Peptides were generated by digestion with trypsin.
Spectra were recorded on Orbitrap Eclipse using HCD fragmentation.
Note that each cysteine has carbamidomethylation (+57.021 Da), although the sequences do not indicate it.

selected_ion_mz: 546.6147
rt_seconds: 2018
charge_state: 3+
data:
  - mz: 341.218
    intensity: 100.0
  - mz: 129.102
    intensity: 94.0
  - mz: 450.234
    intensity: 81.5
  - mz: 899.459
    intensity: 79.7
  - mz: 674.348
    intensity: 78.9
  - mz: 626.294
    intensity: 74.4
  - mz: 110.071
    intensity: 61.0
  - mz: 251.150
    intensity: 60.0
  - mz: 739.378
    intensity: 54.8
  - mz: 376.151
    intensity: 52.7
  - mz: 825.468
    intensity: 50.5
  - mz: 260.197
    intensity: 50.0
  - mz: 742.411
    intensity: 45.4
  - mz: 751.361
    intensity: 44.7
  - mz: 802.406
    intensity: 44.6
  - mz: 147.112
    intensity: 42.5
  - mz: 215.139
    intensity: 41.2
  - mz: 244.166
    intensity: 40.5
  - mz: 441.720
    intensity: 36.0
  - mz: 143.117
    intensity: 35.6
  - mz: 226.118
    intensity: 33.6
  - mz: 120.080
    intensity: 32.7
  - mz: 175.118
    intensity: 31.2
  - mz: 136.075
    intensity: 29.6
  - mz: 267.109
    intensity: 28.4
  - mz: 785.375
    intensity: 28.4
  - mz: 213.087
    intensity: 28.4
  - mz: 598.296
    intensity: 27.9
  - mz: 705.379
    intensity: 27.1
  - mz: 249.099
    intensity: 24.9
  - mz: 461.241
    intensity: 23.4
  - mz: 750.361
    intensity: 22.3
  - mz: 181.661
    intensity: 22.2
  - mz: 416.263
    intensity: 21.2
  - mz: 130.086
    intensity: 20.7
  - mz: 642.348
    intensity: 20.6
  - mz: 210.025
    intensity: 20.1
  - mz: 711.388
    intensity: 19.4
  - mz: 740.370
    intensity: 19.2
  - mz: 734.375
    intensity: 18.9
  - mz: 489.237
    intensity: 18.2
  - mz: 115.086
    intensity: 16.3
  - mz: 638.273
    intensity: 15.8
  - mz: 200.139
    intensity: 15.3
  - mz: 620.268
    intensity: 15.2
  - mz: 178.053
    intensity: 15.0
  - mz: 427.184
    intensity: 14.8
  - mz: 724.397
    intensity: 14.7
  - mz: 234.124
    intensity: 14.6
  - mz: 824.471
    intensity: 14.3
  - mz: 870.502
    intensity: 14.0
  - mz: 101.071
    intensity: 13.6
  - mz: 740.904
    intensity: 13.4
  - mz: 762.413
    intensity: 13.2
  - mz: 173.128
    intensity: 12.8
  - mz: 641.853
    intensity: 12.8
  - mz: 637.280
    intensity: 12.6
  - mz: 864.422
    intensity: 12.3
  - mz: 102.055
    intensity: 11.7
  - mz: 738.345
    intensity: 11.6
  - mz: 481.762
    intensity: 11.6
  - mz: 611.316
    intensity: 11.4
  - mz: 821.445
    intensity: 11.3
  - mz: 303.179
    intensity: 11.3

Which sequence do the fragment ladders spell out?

Neutral mass 1636.822 Da (precursor m/z 546.6147, 3+).

y series, C-terminal residue first, counted from water plus a proton (19.018):
y1 175.118: +156.100 = R
y2 303.179: +128.061 = Q
y3 416.263: +113.084 = L/I
y5 674.348: +258.085 = possibly E + E
y6 802.406: +128.058 = Q
y7 899.459: +97.053 = P
MH+ - last y ion: 738.37 = a gap, not read here

b-ion series, N-terminus onward, starting at 1.007 (a proton):
b2 251.150: +250.143 = a gap consistent with H + L/I
b? 626.294: +375.144 = a gap, not read here
b? 739.378: +113.084 = L/I

Partial sequence: [gap 250.143][gap 375.144]LPQ[gap 258.085]LQR. Mass does not tell L from I, so L stands for either.

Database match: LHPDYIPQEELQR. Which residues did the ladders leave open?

250.143 = LH (calculated 250.143)
375.144 = PDY (calculated 375.143)
258.085 = EE (calculated 258.085)
Total: 1636.821 Da calculated, 1636.822 Da from the precursor.

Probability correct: 99%
Assignments:
450.234 y7++
899.459 y7+
674.348 y5+
626.294 b5+
110.071 imm. H
251.150 b2+
739.378 b6+
376.151 PDY internal
802.406 y6+
441.720 y7-NH3++
175.118 y1+
136.075 imm. Y
785.375 y6-NH3+
598.296 a5+
416.263 y3+
711.388 a6+
489.237 PDYI internal
101.071 imm. Q
102.055 imm. E
303.179 y2+